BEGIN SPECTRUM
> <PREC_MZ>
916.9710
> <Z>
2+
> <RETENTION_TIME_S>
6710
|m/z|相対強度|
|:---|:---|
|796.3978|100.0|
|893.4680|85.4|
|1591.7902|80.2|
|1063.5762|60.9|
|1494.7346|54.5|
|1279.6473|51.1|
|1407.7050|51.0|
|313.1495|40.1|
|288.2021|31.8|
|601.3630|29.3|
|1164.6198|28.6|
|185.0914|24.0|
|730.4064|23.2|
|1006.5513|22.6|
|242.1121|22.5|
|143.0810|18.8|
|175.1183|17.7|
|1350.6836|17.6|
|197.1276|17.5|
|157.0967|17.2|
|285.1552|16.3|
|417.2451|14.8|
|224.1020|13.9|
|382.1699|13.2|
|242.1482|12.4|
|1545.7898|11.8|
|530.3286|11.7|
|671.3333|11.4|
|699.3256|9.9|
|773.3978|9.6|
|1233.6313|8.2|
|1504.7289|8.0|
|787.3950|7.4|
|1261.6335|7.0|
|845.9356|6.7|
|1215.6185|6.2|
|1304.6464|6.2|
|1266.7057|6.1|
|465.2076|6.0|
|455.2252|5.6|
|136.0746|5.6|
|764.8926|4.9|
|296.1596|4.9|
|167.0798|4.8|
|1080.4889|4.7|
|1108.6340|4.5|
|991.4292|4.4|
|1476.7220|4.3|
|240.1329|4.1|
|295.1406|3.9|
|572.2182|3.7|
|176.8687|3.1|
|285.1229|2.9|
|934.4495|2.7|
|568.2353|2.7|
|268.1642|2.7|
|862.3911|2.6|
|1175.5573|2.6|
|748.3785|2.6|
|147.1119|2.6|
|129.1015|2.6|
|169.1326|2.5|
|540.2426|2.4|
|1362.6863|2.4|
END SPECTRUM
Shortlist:
#1 AAVPSGAS(+27.99)TGIYEALELR (prob. 90%)
PTMs: formylation on S8
Explained intensity: 83%
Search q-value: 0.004
Order not fixed by the main ion series: none
Assigned peaks: 175.12: y1, 288.20: y2, 417.25: y3, 530.33: y4, 601.36: y5, 730.41: y6, 893.47: y7, 1006.55: y8, 1063.58: y9, 1164.62: y10, 1279.65: y11, 1350.68: y12, 1407.71: y13, 1494.73: y14, 1591.79: y15, 796.40: y15(2+), 845.94: y16(2+), 143.08: b2, 242.15: b3, 1261.63: y11-H2O, 1476.72: y14-H2O, 787.40: y15-H2O(2+), 157.10: internal-PS-CO, 167.08: internal-PS-H2O, 169.13: internal-VP-CO, 185.09: internal-PS, 197.13: internal-VP, 224.10: internal-PSG-H2O, 242.11: internal-PSG, 268.16: internal-AVP, 313.15: internal-PSGA, 136.07: immonium Y

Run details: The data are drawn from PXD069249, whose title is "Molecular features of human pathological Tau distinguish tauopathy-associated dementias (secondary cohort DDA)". organism=Homo sapiens. The sample: material: brain tissue, Brodmann area 39; extract: sarkosyl-insoluble fraction; clinical group: corticobasal degeneration. Cleaved with trypsin. Acquisition details: instrument Q Exactive HF, fragmentation HCD.